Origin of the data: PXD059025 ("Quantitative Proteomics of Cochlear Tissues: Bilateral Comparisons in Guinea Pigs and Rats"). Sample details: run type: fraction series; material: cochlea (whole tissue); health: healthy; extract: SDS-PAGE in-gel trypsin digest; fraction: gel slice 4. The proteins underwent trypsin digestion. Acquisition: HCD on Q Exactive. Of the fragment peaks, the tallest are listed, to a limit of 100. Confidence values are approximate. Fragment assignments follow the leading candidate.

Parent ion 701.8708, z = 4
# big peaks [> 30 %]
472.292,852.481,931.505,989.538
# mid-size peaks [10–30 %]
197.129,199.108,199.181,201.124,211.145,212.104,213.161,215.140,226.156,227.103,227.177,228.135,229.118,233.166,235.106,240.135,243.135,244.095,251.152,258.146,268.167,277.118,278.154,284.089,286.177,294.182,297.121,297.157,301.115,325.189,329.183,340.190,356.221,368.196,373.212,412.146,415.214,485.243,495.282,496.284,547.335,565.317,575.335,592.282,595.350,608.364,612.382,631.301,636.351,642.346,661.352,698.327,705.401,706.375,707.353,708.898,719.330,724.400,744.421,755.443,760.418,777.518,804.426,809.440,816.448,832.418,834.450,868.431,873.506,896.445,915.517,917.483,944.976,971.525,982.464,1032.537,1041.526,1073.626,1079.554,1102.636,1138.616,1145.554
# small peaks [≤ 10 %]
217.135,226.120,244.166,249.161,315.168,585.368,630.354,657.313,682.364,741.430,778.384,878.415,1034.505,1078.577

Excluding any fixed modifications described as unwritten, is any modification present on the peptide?
No, there is none to report.

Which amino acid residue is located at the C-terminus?
That is lysine (K).

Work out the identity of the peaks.
y2 +MK	278.154
y3 +H	415.214
y5 +NL	642.346
y6 +L	755.443
y7 +P	852.481
y8 +H	989.538
y8^2+	495.282
y9 +I	1102.636
y10^2+ +I	608.364
y13^2+ +GGS	708.898
y14^2+ +A	744.421
y19^2+	1032.537
b3 +LAT	286.177
b6 +LNV	612.382
b7 +E	741.430
b10 +GQD	1041.526
b3-H2O	268.167
b5-NH3	496.284
b6-NH3	595.350
b7-NH3	724.400
int GSI-H2O	240.135
int GSI	258.146
int GQD	301.115
int GGSI	315.168
int PLN	325.189
int TLN	329.183
int PLNLH	575.335
int PLNLHM	706.375

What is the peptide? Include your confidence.
LATLNVEGQDFEAGGSIIHPLNLHMK (confidence 0.98)

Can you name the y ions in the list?
y2, y3, y5, y6, y7, y8, y9, y10, y13, y14 and y19.

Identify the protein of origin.
Prenylcysteine oxidase 1 (PCYOX1, H0UZ00, Cavia porcellus), residues 75 to 100.